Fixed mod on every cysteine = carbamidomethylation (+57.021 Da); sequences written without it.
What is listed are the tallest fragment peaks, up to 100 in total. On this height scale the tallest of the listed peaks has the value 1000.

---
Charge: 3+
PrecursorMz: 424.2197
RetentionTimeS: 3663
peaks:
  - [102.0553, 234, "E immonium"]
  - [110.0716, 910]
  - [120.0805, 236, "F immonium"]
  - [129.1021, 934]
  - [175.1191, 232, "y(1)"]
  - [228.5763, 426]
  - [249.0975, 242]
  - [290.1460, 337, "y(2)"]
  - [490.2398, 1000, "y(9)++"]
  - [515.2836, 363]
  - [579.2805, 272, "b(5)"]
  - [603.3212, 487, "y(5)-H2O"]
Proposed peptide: KYSEAAALFDR
Est. probability: 0.85
Could also be: anything else 0.15
Mods: none; Precursor error: +1.5 ppm; Backbone bonds with an ion: 4 of 10; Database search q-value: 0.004; Taxon: Caenorhabditis elegans; Neutral mass: 1269.637 Da; Cleavage: one end was not made by the enzyme; Stretches of unproven order: K1-Y2, S3-A5, A6-F9

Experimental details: Sample from Caenorhabditis elegans. The sample: material: whole animals, neuronal proteins labelled by TurboID; genotype: pkc-1(nj3) loss of function; pan-neuronal TurboID; time: young adult; extract: streptavidin-enriched proteins, total peptides. The protease here was trypsin. Spectra from Q Exactive HF, fragmentation method HCD.